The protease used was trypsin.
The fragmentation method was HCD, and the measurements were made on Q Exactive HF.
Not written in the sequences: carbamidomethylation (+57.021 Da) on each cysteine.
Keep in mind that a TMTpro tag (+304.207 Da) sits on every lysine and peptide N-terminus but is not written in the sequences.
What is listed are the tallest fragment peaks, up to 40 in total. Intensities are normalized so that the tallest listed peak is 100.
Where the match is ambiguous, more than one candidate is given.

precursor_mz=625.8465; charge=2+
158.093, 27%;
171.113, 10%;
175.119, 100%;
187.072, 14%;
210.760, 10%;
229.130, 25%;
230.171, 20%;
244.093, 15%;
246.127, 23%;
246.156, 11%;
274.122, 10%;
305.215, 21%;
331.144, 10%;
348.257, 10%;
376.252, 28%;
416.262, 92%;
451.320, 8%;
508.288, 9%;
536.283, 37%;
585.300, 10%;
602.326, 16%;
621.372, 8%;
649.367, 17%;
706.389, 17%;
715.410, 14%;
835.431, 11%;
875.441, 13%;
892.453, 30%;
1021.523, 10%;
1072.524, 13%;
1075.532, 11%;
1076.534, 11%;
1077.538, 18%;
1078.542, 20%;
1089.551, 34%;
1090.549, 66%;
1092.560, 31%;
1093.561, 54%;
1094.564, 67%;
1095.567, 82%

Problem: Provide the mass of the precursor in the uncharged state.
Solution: 1249.678 Da, the result of (m/z minus 1.00728) times 2.

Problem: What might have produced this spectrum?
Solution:
1. ACIGEGLAR	99%

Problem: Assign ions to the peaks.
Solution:
y1-NH3 158.09
int IG 171.11
y1 175.12
int GE 187.07
y2-NH3 229.13
int GEG 244.09
int CI-CO 246.13
y2 246.16
int CI 274.12
intact tag 305.22
int CIG 331.14
a1 348.26
b1 376.25
y4 416.26
a2 508.29
b2 536.28
y6-NH3 585.30
y6 602.33
a3 621.37
b3 649.37
b4 706.39
y7 715.41
b5 835.43
y8 875.44
b6 892.45

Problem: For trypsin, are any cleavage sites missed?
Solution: None were missed.

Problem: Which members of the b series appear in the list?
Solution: b1, b2, b3, b4, b5 and b6.